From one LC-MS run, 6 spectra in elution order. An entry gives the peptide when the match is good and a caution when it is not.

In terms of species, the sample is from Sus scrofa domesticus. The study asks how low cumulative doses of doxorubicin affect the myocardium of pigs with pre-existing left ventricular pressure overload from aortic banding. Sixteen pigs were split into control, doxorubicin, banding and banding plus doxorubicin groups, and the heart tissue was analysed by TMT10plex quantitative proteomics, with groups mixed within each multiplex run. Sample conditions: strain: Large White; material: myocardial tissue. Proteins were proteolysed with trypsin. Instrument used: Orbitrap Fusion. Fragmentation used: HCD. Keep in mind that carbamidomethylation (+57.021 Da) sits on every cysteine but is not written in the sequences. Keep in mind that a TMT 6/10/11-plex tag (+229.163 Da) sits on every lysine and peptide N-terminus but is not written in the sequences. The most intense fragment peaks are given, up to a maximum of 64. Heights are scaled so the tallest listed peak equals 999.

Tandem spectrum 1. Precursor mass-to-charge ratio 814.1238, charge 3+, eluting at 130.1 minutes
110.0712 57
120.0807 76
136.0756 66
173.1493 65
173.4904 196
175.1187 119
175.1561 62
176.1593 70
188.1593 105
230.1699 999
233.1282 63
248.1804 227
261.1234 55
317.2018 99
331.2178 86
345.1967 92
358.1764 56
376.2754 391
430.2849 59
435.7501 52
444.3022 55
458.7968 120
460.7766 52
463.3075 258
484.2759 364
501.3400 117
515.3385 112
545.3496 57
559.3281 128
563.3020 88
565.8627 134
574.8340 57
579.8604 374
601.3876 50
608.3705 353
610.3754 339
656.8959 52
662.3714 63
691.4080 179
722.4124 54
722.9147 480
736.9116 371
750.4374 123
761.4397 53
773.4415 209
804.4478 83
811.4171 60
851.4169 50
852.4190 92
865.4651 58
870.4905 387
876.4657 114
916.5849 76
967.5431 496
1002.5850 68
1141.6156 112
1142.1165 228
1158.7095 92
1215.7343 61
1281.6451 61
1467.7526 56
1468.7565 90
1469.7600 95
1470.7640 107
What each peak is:
immonium F 120.0807
immonium Y 136.0756
whole tag 230.1699
int PY-CO 233.1282
int PY 261.1234
b1 317.2018
int PPY 358.1764
y1 376.2754
b2 430.2849
y5^2+ 435.7501
b4^2+ 458.7968
y2 463.3075
y6^2+ 484.2759
b5^2+ 515.3385
b3 559.3281
b6^2+ 579.8604
b7^2+ 608.3705
y3 610.3754
b8^2+ 656.8959
b9^2+ 736.9116
y4 773.4415
y5 870.4905
b4 916.5849
y6 967.5431
b6 1158.7095
b7 1215.7343
y9 1281.6451
Top candidate: SLEKLEGPCPPYFSK with an M+1 precursor
Certainty: 99%
Share of listed intensity explained: 60%
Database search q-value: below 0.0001
Measured neutral mass: 2439.350 Da (M+1 peak)

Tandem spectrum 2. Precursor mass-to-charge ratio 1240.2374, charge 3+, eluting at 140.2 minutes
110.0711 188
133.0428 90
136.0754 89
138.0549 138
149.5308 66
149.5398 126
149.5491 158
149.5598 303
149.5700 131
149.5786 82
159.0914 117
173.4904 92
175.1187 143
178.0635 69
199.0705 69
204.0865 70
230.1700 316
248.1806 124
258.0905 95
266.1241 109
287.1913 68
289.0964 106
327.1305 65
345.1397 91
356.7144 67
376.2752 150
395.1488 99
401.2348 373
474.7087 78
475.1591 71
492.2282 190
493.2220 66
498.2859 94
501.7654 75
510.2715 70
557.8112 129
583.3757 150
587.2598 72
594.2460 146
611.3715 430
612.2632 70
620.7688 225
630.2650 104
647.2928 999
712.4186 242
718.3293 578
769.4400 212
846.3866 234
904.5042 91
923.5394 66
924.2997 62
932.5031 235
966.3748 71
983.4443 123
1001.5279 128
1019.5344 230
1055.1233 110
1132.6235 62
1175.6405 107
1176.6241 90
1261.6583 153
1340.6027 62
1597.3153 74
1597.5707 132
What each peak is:
immonium H 110.0711
immonium C(cam) 133.0428
immonium Y 136.0754
immonium W 159.0914
y1 175.1187
whole tag 230.1700
int PC 258.0905
int HQ 266.1241
b1 287.1913
int CQ 289.0964
int SEQ-H2O 327.1305
int SEQ 345.1397
int PCH 395.1488
b2 401.2348
int CQGE 475.1591
y9^2+ 492.2282
y4 493.2220
b3 498.2859
a4 583.3757
int PCHQA 594.2460
b4 611.3715
y11^2+ 620.7688
y6-NH3 630.2650
y6 647.2928
b5 712.4186
y7 718.3293
b6 769.4400
y8 846.3866
a7 904.5042
b7 932.5031
y9 983.4443
b8-H2O 1001.5279
b8 1019.5344
b9 1132.6235
b10 1261.6583
Top candidate: GNPITGYSIELCQGESEQWVPCHQAPGGTCR with an M+1 precursor
Certainty: 95%
Share of listed intensity explained: 70%
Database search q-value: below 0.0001
Measured neutral mass: 3717.690 Da (M+1 peak)

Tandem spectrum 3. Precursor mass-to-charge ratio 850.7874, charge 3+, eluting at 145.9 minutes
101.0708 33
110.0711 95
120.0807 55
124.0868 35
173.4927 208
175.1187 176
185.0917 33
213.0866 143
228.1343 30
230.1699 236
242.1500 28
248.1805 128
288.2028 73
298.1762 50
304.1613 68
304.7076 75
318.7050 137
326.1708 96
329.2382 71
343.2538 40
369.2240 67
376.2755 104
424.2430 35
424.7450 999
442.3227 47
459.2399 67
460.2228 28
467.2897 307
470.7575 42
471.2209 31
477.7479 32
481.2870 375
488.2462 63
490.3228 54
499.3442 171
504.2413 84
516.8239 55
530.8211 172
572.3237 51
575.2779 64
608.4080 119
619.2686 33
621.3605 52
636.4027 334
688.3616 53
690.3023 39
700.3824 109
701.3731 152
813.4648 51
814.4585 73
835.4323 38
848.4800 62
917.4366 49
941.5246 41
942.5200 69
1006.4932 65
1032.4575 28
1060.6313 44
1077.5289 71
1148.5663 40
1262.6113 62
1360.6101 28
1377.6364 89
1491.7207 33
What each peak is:
immonium H 110.0711
immonium F 120.0807
y1 175.1187
int SP 185.0917
int PD 213.0866
whole tag 230.1699
int ISP 298.1762
y2 304.1613
b4^2+ 318.7050
int PDI 326.1708
b1 329.2382
b6^2+ 424.7450
b2 442.3227
y4-NH3 471.2209
b7^2+ 481.2870
y4 488.2462
b3 499.3442
b8^2+ 530.8211
y5 575.2779
a4 608.4080
b4 636.4027
y6 688.3616
y7 835.4323
b6 848.4800
y9 1006.4932
b8 1060.6313
y10 1077.5289
y11 1148.5663
y12 1262.6113
y13-NH3 1360.6101
y13 1377.6364
Top candidate: VIGHPDIVIN(deam)NAAGNFISPSER
Certainty: 95%
Competing matches: VIGHPDIVINN(deam)AAGNFISPSER - 5%
The doubt is over which residue is modified.
Share of listed intensity explained: 64%
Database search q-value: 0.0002
Measured neutral mass: 2549.340 Da

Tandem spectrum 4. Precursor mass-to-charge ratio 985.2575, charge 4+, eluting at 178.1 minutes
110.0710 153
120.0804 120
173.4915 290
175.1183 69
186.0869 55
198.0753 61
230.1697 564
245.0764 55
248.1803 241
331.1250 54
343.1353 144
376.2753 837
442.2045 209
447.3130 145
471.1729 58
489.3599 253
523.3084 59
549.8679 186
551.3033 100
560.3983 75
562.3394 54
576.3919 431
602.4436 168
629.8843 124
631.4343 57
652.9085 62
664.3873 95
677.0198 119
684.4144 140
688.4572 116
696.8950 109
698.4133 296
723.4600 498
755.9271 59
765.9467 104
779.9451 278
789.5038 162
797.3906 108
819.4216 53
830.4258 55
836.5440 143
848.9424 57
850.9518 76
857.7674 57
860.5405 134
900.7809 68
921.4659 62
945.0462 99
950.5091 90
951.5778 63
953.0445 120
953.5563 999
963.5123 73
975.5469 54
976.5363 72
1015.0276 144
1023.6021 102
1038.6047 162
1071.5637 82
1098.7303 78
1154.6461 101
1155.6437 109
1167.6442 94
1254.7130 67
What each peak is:
immonium H 110.0710
immonium F 120.0804
int GQ 186.0869
whole tag 230.1697
int ED 245.0764
int QSD 331.1250
y1 376.2753
int PEDE 471.1729
y2 489.3599
b6^2+ 549.8679
y3 576.3919
b7^2+ 629.8843
b13^3+ 677.0198
b8^2+ 698.4133
y4 723.4600
b9^2+ 779.9451
y12-NH3^2+ 797.3906
b17^3+ 819.4216
y5 836.5440
b18^3+ 857.7674
b19^3+ 900.7809
b12^2+ 950.5091
y6 951.5778
b13^2+ 1015.0276
y7 1038.6047
b14^2+ 1071.5637
b6 1098.7303
Top candidate: KALVLDCHYPEDEIGQEDEAQSDIFSIK with an M+1 precursor
Certainty: 85%
Competing matches: KALVLDCHYPEDEIGQEDEAQ(deam)SDIFSIK - 10%
Deamidation and a 13C precursor both add about 1 Da.
Share of listed intensity explained: 52%
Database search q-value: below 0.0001
Measured neutral mass: 3937.001 Da (M+1 peak)

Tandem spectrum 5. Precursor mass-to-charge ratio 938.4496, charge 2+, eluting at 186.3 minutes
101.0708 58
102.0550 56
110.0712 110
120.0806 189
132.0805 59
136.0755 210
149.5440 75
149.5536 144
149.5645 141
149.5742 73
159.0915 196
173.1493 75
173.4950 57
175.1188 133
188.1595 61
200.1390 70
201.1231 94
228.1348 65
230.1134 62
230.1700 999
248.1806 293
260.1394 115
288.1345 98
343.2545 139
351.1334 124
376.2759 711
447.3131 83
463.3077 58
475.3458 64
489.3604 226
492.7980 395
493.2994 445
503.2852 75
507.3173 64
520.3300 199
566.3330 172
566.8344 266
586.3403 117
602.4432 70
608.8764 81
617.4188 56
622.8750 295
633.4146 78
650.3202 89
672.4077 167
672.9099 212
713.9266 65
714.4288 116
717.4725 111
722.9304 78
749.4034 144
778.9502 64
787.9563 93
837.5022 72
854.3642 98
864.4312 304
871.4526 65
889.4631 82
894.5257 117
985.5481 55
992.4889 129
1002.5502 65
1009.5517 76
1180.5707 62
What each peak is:
immonium Q 101.0708
immonium E 102.0550
immonium Y 136.0755
immonium W 159.0915
whole tag 230.1700
b1 343.2545
b3 586.3403
b4 749.4034
b5 864.4312
b6 992.4889
b8 1180.5707
Top candidate: IENYDQSTQVTWY
Certainty: 70%
Measured neutral mass: 1874.885 Da

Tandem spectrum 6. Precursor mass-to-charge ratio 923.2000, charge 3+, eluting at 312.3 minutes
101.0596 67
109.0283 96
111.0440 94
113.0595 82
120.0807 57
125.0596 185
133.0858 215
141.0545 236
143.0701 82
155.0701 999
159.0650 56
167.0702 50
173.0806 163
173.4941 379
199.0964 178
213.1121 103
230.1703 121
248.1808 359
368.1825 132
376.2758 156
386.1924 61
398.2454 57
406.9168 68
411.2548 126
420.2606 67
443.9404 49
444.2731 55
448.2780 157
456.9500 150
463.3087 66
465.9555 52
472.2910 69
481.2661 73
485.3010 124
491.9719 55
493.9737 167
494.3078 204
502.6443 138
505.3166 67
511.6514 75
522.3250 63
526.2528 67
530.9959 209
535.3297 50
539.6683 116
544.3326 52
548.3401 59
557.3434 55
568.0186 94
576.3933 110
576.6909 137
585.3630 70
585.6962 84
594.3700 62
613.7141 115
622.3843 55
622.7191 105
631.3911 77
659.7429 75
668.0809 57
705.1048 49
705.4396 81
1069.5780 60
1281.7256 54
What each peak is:
whole tag 230.1703
y1 376.2758
y2 463.3087
y3 576.3933
b8 1069.5780
b10 1281.7256
Top candidate: VPTANLEDVLPLAEDVATILSK with an M+1 precursor
Certainty: 60%
Measured neutral mass: 2766.578 Da (M+1 peak)